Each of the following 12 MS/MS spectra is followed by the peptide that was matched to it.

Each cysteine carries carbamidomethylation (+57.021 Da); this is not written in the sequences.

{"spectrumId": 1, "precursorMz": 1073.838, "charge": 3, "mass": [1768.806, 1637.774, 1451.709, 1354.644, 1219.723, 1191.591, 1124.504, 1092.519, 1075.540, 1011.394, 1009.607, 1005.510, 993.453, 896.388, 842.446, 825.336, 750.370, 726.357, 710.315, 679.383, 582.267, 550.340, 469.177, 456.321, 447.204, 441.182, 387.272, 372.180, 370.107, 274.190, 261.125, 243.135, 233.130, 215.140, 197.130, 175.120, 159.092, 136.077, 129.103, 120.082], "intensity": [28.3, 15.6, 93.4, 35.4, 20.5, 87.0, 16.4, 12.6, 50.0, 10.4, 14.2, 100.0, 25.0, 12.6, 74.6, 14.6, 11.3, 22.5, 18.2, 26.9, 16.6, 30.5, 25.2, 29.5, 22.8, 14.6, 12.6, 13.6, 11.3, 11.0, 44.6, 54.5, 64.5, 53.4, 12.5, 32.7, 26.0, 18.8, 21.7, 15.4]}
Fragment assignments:
y(7): 1005.51
y(10): 1451.71
y(8): 1191.59
y(6): 842.45
int PY-CO: 233.13
b(2): 243.14
a(2): 215.14
int PY: 261.13
y(9): 1354.64
y(1): 175.12
y(4): 550.34
b(17): 1768.81
y(5): 679.38
imm(W): 159.09
int PYW: 447.20
y(10)++: 726.36
imm(Y): 136.08
y(12): 1637.77
b(3): 372.18
y(3): 387.27
y(2): 274.19
Best match: LEESSVLDAHASDIDGEPYWYYEYLVR
Chance of being right: 99%

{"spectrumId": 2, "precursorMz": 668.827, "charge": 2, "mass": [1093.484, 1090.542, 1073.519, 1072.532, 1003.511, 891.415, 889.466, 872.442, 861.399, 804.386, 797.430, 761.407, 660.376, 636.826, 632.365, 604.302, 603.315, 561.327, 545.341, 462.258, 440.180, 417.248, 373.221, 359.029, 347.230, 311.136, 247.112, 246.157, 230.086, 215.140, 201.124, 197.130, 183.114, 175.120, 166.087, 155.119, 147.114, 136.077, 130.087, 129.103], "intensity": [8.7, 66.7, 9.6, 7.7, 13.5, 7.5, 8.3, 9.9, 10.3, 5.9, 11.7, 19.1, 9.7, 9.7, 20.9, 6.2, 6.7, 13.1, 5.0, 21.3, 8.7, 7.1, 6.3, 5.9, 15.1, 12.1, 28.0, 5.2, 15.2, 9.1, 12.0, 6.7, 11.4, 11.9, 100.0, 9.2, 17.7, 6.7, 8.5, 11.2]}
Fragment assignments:
y(10): 1090.54
b(2): 247.11
y(4): 462.26
y(6): 632.37
y(7): 761.41
y(1): 147.11
y(3): 347.23
y(9): 1003.51
y(5): 561.33
int SI: 201.12
b(2)-CH4SO: 183.11
y(1)-H2O: 129.10
y(8)-NH3: 872.44
parent-CH4SO++: 636.83
y(10)-NH3: 1073.52
y(1)-NH3: 130.09
y(8): 889.47
y(10)-H2O: 1072.53
Best match: VM(ox)SNQEAVDSIK
Chance of being right: 99%

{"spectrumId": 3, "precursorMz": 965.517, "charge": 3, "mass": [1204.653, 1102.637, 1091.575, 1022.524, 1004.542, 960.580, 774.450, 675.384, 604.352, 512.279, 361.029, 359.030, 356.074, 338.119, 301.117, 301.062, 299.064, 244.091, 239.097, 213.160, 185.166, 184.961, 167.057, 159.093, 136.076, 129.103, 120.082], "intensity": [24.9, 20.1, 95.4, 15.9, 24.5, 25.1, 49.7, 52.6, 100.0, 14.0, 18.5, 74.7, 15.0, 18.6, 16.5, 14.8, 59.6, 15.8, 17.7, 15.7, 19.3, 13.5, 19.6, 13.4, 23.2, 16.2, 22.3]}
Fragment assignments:
y(6): 604.35
y(11): 1091.58
y(7): 675.38
y(8): 774.45
y(12): 1204.65
y(10): 1004.54
imm(Y): 136.08
imm(F): 120.08
int LV-CO: 185.17
int NEG: 301.12
y(1)-H2O: 129.10
b(9): 1022.52
int NE: 244.09
int LV: 213.16
Best match: VFEALEYGLVGVNEGLISTEVAPFGGVK
Chance of being right: 90%

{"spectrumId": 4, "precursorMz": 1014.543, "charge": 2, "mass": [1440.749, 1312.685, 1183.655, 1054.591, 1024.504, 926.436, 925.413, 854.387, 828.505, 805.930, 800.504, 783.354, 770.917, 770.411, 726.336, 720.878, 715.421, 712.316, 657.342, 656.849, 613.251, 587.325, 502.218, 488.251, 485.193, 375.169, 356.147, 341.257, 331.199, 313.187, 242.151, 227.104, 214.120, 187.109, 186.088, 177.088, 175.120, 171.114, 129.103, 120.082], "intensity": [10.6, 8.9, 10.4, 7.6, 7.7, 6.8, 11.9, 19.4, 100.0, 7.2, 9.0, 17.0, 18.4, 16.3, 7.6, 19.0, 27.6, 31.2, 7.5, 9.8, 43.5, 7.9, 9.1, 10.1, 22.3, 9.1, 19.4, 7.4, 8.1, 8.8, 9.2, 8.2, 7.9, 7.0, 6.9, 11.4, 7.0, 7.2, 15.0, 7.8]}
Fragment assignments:
b(7): 828.51
int PEEEQ: 613.25
int PEEEQV: 712.32
b(6): 715.42
int PEEE: 485.19
int PEE: 356.15
b(12)++: 720.88
b(13)++ isotope: 770.92
b(13)++: 770.41
y(2): 177.09
b(12): 1440.75
b(10): 1183.66
b(11)++: 656.85
int VAA: 242.15
int CTL: 375.17
b(11): 1312.69
int VAAA: 313.19
int PE: 227.10
int AAA: 214.12
b(3): 341.26
int VA: 171.11
b(14)++: 805.93
int VS: 187.11
Best match: KLVCTLLPEEEQVAAAVSA
Chance of being right: 99%

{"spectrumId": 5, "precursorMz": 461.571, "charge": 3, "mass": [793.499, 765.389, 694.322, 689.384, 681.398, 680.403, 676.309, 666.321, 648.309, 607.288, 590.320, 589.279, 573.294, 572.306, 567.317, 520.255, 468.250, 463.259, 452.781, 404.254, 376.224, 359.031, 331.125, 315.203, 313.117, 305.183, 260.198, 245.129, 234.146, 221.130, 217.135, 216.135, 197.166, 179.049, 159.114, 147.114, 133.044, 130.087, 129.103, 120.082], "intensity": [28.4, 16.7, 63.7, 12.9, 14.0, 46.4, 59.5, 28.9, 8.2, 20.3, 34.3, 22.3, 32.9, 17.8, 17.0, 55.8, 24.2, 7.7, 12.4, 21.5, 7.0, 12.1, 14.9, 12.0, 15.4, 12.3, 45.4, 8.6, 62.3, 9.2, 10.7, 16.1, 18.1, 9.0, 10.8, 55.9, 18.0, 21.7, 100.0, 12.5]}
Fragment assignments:
y(1)-H2O: 129.10
b(6): 694.32
b(6)-H2O: 676.31
y(1): 147.11
b(4): 520.26
y(2): 260.20
y(5): 590.32
y(5)-NH3: 573.29
a(6): 666.32
b(5)-H2O: 589.28
y(1)-NH3: 130.09
b(5): 607.29
y(5)-H2O: 572.31
int QSD-H2O: 313.12
int QSD: 331.13
y(6): 689.38
imm(F): 120.08
Best match: RFTDSSVQSDIK
Chance of being right: 99%

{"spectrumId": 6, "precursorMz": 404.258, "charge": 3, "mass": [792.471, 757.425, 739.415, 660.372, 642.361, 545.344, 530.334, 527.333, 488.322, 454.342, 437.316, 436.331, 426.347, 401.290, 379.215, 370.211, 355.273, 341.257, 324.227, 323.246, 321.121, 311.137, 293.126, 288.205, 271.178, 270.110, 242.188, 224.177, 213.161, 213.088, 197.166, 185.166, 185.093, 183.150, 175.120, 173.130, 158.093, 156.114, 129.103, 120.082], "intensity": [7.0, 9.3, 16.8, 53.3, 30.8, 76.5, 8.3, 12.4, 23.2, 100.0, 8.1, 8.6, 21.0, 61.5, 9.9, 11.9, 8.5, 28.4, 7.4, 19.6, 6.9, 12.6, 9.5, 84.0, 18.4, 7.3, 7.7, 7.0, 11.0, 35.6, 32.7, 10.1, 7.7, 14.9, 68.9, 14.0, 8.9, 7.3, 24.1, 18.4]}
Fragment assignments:
b(4): 454.34
y(2): 288.21
y(5): 545.34
y(1): 175.12
y(3): 401.29
y(6): 660.37
int PD: 213.09
y(6)-H2O: 642.36
b(3): 341.26
y(4): 488.32
a(4): 426.35
b(3)-H2O: 323.25
y(2)-NH3: 271.18
y(7)-H2O: 739.42
y(5)-H2O: 527.33
y(7)-H2O++: 370.21
int LV: 213.16
int LV-CO: 185.17
y(7)++: 379.22
y(7): 757.43
y(1)-NH3: 158.09
b(4)-H2O: 436.33
b(4)-NH3: 437.32
int PD-CO: 185.09
b(2): 242.19
b(3)-NH3: 324.23
int PDG: 270.11
b(8)-H2O: 792.47
b(2)-H2O: 224.18
Best match: KLVLPDGSILR
Chance of being right: 99%

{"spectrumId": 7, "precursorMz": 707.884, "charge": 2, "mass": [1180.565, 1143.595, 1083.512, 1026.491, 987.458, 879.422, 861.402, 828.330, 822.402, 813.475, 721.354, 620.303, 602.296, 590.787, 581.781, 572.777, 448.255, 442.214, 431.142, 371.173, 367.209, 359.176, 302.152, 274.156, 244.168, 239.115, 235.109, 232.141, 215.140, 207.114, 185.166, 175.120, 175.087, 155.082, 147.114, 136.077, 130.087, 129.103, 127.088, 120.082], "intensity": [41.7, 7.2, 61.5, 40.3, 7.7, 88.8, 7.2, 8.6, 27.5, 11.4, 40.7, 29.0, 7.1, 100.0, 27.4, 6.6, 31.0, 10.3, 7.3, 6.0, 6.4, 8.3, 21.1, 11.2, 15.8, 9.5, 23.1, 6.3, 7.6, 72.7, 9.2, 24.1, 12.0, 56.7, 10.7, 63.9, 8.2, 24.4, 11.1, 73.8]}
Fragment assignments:
imm(F): 120.08
y(1)-H2O: 129.10
y(2): 244.17
b(7): 813.48
y(1): 147.11
y(1)-NH3: 130.09
y(5): 602.30
Best match: GREPLFLPCTPK
Chance of being right: 90%

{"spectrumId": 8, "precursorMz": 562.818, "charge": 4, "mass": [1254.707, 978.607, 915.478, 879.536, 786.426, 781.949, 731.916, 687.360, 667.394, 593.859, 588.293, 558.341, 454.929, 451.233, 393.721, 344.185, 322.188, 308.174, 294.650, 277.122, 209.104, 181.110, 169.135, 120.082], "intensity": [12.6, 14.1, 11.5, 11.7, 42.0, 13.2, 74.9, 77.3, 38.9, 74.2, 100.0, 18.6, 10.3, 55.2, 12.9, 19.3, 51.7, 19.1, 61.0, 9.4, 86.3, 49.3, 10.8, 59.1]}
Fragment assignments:
y(4): 588.29
b(2): 209.10
y(5): 687.36
b(14)++: 731.92
b(12)++: 593.86
y(4)++: 294.65
imm(F): 120.08
y(3): 451.23
y(2): 322.19
a(2): 181.11
y(6): 786.43
b(13)++: 667.39
y(5)++: 344.19
b(3): 308.17
b(11)++: 558.34
y(6)++: 393.72
y(7): 915.48
int FE: 277.12
Best match: HAVGLVRPVSVAFEVVHEFR
Chance of being right: 99%

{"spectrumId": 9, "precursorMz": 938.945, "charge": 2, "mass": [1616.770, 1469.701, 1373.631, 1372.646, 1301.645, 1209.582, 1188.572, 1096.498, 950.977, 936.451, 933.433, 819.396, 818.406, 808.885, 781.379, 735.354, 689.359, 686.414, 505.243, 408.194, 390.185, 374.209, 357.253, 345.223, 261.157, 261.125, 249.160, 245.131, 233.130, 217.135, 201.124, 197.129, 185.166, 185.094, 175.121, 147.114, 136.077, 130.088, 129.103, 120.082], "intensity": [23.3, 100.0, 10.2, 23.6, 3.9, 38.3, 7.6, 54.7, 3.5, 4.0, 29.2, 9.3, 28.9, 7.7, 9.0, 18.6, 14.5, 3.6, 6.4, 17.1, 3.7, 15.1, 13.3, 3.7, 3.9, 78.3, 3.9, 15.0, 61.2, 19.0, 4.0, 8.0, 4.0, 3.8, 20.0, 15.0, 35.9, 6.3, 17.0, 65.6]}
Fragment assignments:
y(12): 1469.70
b(2): 261.13
imm(F): 120.08
a(2): 233.13
y(9): 1096.50
y(10): 1209.58
imm(Y): 136.08
y(8): 933.43
y(7): 818.41
y(11): 1372.65
y(13): 1616.77
y(1): 175.12
int PF-CO: 217.14
y(12)++: 735.35
b(3): 408.19
int PYL: 374.21
int PF: 245.13
y(6): 689.36
y(13)++: 808.89
b(4): 505.24
b(3)-H2O: 390.19
y(3): 345.22
Best match: YPFPYLYDESQEVAR
Chance of being right: 99%

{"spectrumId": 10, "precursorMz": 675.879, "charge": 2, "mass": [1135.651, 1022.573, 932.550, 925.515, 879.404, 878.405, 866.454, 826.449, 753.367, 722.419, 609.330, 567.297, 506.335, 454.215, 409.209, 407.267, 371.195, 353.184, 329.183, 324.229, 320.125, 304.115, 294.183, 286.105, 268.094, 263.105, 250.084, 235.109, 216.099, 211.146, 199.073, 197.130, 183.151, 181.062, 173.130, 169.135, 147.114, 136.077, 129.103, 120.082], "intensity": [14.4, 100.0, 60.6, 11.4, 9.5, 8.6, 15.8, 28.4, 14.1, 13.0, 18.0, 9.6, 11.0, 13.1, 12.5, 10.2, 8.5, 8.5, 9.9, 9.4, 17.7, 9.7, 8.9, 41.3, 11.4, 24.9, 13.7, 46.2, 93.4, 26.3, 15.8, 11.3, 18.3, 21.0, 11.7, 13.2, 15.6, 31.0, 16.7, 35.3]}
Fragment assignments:
y(8): 1022.57
b(2): 216.10
imm(F): 120.08
imm(Y): 136.08
y(6): 826.45
int LP: 211.15
int LP-CO: 183.15
b(2)-NH3: 199.07
y(9): 1135.65
int PV-CO: 169.14
b(4)-NH3: 409.21
y(7): 925.52
int PV: 197.13
b(3): 329.18
Best match: SQLPVYVELFR
Chance of being right: 90%

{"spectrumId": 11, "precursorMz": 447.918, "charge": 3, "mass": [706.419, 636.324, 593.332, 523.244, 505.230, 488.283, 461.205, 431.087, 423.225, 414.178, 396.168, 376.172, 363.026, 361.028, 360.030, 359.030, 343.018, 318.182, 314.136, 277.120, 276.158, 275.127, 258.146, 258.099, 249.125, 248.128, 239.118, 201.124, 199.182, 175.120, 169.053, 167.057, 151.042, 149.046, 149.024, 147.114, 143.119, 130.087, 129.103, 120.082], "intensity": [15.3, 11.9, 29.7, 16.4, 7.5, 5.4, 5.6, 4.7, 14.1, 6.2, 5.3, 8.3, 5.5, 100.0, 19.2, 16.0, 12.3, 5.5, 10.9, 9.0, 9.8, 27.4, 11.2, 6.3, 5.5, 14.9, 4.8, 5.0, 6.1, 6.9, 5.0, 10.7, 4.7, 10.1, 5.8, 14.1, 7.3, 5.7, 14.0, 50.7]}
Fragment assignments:
imm(F): 120.08
y(5): 593.33
b(2): 275.13
b(4): 523.24
y(6): 706.42
y(1): 147.11
y(3): 423.23
y(1)-H2O: 129.10
b(5): 636.32
y(2)-H2O: 258.15
y(2): 276.16
int FE: 277.12
b(3): 376.17
b(4)-H2O: 505.23
y(1)-NH3: 130.09
int GLF: 318.18
int TF: 249.13
Best match: HHTFILGLFEK
Chance of being right: 99%

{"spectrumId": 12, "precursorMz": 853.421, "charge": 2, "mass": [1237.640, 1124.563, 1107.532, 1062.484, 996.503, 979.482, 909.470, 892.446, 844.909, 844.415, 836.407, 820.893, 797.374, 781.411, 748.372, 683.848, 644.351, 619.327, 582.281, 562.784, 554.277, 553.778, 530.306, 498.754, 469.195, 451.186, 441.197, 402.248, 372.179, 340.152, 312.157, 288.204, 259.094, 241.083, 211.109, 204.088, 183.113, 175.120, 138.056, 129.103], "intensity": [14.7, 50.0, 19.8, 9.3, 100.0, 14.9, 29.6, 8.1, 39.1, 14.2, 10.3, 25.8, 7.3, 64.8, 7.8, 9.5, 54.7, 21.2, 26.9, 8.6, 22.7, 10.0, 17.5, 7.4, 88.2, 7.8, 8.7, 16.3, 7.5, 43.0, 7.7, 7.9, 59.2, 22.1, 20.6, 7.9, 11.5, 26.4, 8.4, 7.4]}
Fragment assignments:
y(8): 996.50
b(4): 469.20
y(6): 781.41
int EE: 259.09
y(5): 644.35
y(9): 1124.56
b(3): 340.15
parent-NH3++: 844.91
y(7): 909.47
b(5): 582.28
y(1): 175.12
y(9)-NH3++: 554.28
int EE-H2O: 241.08
y(10)++: 619.33
b(2): 211.11
y(9)-NH3: 1107.53
y(4): 530.31
y(3): 402.25
y(8)-NH3: 979.48
y(10): 1237.64
parent-H2O++: 844.42
a(2): 183.11
y(9)-H2O++: 553.78
y(11)++: 683.85
b(9): 1062.48
a(4): 441.20
y(9)++: 562.78
y(7)-NH3: 892.45
y(2): 288.20
y(12)++: 748.37
b(4)-H2O: 451.19
a(3): 312.16
int EEL: 372.18
y(8)++: 498.75
b(7): 797.37
Best match: (pyro)-QVEELQSQHNQNLR
Chance of being right: 99%

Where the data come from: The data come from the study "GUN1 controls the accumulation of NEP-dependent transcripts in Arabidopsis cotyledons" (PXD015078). The analysed material came from Arabidopsis thaliana. Enzyme used for proteolysis: trypsin. Data were collected on Q Exactive.